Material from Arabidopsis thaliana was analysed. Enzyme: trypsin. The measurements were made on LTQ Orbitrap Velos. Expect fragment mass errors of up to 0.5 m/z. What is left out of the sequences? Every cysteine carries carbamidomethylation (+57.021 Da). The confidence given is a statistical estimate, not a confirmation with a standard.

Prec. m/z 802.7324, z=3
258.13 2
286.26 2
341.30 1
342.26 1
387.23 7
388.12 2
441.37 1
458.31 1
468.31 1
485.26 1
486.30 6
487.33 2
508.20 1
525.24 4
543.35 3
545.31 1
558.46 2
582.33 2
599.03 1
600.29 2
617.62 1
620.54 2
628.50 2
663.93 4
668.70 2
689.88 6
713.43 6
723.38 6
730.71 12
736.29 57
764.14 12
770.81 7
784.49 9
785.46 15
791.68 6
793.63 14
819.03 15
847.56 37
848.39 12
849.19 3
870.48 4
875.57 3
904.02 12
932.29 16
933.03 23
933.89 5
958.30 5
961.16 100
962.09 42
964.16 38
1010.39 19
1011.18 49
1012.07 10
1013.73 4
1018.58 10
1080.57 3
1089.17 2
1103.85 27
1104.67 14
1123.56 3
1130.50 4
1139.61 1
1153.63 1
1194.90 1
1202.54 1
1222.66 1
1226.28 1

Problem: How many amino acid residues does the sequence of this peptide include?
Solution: A total of 22 residues.

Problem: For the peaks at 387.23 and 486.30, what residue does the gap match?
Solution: The step is 99.07; valine (V) has residue mass 99.07 and matches it.

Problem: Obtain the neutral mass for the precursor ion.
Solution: The m/z less the proton mass (1.00728), all multiplied by 3, is 2405.175 Da.

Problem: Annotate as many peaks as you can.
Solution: 961.16 y18²⁺, 736.29 y20³⁺, 847.56 y15²⁺, 1103.85 y20²⁺, 1010.39 y19²⁺, 932.29 y17²⁺, 819.03 y14²⁺, 904.02 y16²⁺, 387.23 b3, 486.30 b4, 663.93 y11²⁺, 525.24 b5-H2O, 1130.50 b21²⁺, 1013.73 b19²⁺, 543.35 b5, 1080.57 b11, 875.57 b17-H2O²⁺, 600.29 b6, 487.33 b4 13C, 388.12 b3 13C

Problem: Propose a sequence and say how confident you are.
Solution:
* SLWVGGIGPNVSKDDLEEEFSK (prob. 99%)

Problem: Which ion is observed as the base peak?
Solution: The peak at m/z 961.16 is the ion y18²⁺, which here means the last 18 residues (GGIGPNVSKDDLEEEFSK), charge 2+.